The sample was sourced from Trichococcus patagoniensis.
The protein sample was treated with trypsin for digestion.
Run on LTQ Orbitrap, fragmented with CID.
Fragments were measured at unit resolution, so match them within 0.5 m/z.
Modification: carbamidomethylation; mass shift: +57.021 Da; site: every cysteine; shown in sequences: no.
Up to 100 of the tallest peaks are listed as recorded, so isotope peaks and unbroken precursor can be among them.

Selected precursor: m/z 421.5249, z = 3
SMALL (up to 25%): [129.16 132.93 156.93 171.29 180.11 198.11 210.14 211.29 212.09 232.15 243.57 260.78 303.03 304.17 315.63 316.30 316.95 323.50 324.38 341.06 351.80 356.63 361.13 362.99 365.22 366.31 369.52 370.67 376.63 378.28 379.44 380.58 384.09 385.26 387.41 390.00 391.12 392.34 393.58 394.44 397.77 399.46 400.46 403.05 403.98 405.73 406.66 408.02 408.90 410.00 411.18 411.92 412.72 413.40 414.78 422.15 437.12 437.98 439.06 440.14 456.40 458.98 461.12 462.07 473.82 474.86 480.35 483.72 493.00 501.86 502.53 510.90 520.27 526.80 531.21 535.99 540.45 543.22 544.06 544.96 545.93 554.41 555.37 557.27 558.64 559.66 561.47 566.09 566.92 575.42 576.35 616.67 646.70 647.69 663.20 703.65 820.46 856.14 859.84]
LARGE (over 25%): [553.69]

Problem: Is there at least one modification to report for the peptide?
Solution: Nope.

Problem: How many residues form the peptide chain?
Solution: The peptide is 11 residues long.

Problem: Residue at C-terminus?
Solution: Arginine, written R.

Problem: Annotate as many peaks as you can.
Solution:
403.05  y3
392.34  y7(2+)
473.82  y8(2+)
553.69  y9(2+)
369.52  y9(3+)
316.95  b3
129.16  a2
544.96  b10(2+) or y9-H2O(2+)

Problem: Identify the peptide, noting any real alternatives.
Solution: GVCYHDGAVER (confidence 99%)

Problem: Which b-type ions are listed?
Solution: b3.

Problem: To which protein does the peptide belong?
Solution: Ribokinase (rbsK, A0A2T5INJ7), residues 215 to 225.

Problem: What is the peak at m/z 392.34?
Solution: The annotation at m/z 392.34 is y7(2+), which stands for the last 7 residues (HDGAVER), charge 2+.

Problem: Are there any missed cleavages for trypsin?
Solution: It has none.